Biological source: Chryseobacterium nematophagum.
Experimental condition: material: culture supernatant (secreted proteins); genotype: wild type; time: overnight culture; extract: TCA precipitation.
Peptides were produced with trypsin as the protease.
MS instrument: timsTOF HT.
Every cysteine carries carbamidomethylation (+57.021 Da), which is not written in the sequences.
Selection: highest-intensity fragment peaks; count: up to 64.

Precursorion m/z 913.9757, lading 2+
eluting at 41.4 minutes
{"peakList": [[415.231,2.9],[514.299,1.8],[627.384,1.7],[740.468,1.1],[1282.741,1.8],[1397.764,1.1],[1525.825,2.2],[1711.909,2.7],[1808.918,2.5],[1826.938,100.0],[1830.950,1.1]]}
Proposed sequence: DWQDGEEKVIIVGPNK
Match probability: 90%
Modifications: none; Molecular formula: C81H127N21O27; Monoisotopic mass: 1825.9210 Da; Error: +8.7 ppm; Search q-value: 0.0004; Neutral mass: 1825.937 Da; Cleavage: one end was not made by the enzyme; Residues the ladder does not order: G5-V9, G13-K16
Peaks accounted for:
ion	m/z
precursor	1826.938
y4	415.231
y15	1711.909
y14	1525.825
y12	1282.741
y5	514.299
y6	627.384
y7	740.468
y13	1397.764